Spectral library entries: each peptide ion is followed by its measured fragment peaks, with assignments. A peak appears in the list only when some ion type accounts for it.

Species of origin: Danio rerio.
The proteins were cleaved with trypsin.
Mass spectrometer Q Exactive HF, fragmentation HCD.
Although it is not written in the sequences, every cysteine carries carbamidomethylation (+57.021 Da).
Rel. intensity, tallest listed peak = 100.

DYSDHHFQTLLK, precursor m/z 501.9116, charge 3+
110.072 28 imm H
120.081 47 imm F
129.103 35 y(1)-H2O
130.087 23 y(1)-NH3
136.076 43 imm Y
147.113 45 y(1)
187.145 6 y(3) 2+
197.129 6 int(TL-H2O)
215.139 6 int(TL)
251.103 100 a(2)
260.197 17 y(2)
512.293 19 y(8) 2+
557.222 11 b(9)-H2O 2+
604.315 8 y(10)-H2O 2+
613.319 30 y(10) 2+
749.459 9 y(6)
886.512 13 y(7)
Probability correct: 99%